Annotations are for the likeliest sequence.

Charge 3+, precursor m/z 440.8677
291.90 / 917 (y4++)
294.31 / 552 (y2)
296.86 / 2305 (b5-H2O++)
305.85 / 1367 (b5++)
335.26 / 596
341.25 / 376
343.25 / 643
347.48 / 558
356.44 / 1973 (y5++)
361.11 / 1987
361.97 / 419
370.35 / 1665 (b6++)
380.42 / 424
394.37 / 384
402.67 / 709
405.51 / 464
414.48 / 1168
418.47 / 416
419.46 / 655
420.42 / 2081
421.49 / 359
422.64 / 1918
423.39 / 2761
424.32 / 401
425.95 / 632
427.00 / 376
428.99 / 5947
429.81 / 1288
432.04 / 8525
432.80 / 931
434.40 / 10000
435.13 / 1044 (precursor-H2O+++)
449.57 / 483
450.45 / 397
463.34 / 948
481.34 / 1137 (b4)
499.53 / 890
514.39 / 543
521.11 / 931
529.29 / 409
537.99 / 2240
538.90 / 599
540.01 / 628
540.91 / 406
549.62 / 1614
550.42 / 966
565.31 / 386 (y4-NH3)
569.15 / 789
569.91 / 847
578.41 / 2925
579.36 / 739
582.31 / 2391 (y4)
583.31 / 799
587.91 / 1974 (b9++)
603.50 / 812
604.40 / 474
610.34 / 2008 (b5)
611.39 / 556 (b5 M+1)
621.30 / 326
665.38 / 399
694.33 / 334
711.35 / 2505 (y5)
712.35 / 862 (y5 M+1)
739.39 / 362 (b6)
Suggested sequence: HIETEEC(+57.02)QFK - 99%
Mods: carbamidomethylation on C7
Chemical formula: C56H85N15O20S
Cleavages seen: 5 of 9
Measured neutral mass: 1319.581 Da
Order taken from the database: H1-T4, C7-Q8

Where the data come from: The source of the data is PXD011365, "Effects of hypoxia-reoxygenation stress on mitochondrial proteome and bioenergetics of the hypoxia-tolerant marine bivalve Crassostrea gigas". Species: Magallana gigas. Recorded for this sample: material: gill mitochondria; extract: phosphoprotein-enriched mitochondrial proteins. The digesting enzyme was trypsin. MS2 resolution: low (0.5 m/z tolerance).